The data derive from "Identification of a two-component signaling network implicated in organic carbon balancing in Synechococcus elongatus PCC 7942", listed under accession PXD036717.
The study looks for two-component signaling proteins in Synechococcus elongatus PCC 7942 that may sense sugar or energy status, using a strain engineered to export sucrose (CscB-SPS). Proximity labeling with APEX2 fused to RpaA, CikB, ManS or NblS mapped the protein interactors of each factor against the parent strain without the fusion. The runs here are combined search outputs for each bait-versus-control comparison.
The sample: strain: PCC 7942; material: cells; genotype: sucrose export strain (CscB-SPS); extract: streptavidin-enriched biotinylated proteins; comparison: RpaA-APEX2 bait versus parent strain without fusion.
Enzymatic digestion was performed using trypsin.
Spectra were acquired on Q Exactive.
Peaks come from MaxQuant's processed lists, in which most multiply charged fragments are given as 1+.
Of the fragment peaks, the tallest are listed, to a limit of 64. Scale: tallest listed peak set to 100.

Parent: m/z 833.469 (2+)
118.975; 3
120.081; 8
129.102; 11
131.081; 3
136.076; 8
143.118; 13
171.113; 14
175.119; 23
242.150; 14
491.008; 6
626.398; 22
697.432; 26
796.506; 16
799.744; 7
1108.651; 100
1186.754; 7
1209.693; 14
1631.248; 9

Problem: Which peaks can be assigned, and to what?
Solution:
- y1 +R, 175.119
- y5, 626.398
- y6 +A, 697.432
- y7 +V, 796.506
- y10 +PSQ, 1108.651
- y11 +T, 1209.693
- b2 +GI, 171.113
- b3 +A, 242.150
- a2, 143.118

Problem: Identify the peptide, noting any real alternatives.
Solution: GIASQTPSQVAPIQIR (prob. 0.99)